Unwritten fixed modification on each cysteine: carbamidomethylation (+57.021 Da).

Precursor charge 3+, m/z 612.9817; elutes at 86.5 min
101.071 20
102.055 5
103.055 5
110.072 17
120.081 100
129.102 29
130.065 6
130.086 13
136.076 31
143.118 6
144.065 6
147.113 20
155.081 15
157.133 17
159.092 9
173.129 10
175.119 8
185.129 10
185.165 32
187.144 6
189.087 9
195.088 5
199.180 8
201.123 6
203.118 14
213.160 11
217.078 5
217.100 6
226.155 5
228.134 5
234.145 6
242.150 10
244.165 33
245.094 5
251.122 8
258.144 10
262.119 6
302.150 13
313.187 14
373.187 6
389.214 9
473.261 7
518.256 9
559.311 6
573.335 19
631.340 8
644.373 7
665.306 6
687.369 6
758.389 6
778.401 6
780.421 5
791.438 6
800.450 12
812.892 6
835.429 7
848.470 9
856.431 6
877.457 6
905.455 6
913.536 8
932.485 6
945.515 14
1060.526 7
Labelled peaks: immonium F 120.081, a2 185.165, y1-H2O 129.102, y1 147.113, immonium Q 101.071, internal FPG 302.150, y1-NH3 130.086, b2 213.160, y2-NH3 258.144, y3 389.214, y4 518.256, y4-NH3²⁺ 251.122, y5 631.340, y7 835.429, y8 932.485, a7 877.457, y13²⁺ 812.892, b7 905.455, b6 758.389, y6 778.401, immonium E 102.055
Best candidate: VLMEREFPGFLENQK
Conf.: 99%
Molecular formula: C83H129N21O24S
Calculated monoisotopic mass: 1835.9240 Da
Protein: Protein S100-A10 (S100a10, P08207)
Residues: 33-47
Species: Mus musculus
Precursor neutral mass: 1835.923 Da
Likely co-fragmented peptide: ALQILQSIDPK (2+), giving b2 185.129, y2 244.165, b3 313.187, y5 559.311, y6 687.369, y7 800.450, y8 913.536

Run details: Species in the dataset: Homo sapiens and Mus musculus. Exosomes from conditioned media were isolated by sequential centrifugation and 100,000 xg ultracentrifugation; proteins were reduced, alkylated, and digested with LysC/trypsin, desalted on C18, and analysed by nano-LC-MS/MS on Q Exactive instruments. Enzyme: trypsin. Ions fragmented via HCD.